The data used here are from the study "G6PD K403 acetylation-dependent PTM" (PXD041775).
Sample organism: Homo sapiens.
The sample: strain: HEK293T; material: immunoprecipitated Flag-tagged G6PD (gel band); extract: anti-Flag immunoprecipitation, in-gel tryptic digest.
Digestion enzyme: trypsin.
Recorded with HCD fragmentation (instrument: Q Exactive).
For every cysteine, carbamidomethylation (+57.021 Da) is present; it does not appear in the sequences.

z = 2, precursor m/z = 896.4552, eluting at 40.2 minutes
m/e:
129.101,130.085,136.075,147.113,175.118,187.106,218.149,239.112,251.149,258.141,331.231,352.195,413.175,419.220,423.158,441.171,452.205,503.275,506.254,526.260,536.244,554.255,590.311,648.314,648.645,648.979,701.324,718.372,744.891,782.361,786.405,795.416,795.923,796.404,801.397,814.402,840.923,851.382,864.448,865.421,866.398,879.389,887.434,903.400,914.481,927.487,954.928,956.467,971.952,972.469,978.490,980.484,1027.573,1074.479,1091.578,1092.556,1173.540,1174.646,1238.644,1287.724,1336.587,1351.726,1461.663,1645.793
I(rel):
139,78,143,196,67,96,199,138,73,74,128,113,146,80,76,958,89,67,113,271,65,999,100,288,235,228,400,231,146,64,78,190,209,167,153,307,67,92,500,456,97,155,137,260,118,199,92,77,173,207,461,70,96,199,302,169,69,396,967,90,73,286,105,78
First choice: SDTHIFIIM(ox)GASGDLAK (confidence 99%)
PTMs: oxidation on M9; Error: +4.8 ppm; Share of listed intensity explained: 69%; From protein: Glucose-6-phosphate 1-dehydrogenase (G6PD, P11413); Position in protein: 29-45; Organism: Homo sapiens; Specificity: one end was not made by the enzyme; Order not fixed by the main ion series: S1-D2, G10-A11, G13-D14
Fragment ions: y1-18 at 129.101; y1-17 at 130.085; y1 at 147.113; y2 at 218.149; int. TH at 239.112; int. HI at 251.149; y3 at 331.231; int. THI at 352.195; a4 at 413.175; b4-18 at 423.158; b4 at 441.171; y5 at 503.275; a5 at 526.260; b5-18 at 536.244; b5 at 554.255; y6 at 590.311; b6 at 701.324; y8 at 718.372; y14^2+ at 744.891; y15-18^2+ at 786.405; y15^2+ at 795.416; y15^2+ isotope at 795.923; b7-18 at 796.404; b7 at 814.402; precursor-64^2+ at 864.448; precursor-18^2+ at 887.434; b8 at 927.487; y10 at 978.490; y11-64 at 1027.573; y11 at 1091.578; y12-64 at 1174.646; y12 at 1238.644; y13-64 at 1287.724; y13 at 1351.726; b14 at 1461.663; b16 at 1645.793